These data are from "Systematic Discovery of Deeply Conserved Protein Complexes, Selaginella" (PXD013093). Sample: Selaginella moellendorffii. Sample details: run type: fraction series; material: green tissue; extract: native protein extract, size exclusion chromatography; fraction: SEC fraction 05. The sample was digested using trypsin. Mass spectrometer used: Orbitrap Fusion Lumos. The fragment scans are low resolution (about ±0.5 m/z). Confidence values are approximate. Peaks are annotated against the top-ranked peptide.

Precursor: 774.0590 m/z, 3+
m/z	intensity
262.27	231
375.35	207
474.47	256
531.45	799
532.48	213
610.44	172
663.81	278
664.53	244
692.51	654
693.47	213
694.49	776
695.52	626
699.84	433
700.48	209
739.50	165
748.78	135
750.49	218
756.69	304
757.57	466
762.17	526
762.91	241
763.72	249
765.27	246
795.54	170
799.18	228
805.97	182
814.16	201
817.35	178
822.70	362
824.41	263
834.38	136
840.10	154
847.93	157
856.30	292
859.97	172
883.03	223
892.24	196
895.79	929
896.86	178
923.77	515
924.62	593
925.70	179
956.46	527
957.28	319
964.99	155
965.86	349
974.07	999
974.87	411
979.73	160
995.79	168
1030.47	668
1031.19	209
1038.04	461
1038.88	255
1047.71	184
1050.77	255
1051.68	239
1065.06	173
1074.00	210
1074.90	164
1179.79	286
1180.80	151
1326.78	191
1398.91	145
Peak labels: {"y2+ +SR": 262.27, "y3+ +I": 375.35, "y4+ +V": 474.47, "y5+ +G": 531.45, "y6+ +Y": 694.49, "y7+ +Q": 822.70, "y8+ +T": 923.77, "y15++": 856.30, "b5+": 610.44, "b8+ +QQL": 979.73, "b9+ +A": 1050.77, "b10+ +E": 1179.79, "b11+ +F": 1326.78, "b14++ +ATQ": 814.16, "b15++ +Y": 895.79, "b18++ +GVI": 1030.47, "b19++ +S": 1074.00, "y5+ isotope": 532.48, "b10+ isotope": 1180.80}
Matches:
#1 DLYFAQQLAEFATQYGVISR (prob. 0.99)
Mods: none; Molecular formula: C107H158N26O32; Matched intensity: 35%; Backbone bonds with an ion: 13 of 19; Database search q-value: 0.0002; Residues whose order the peaks leave open: D1-A5, Q6-L8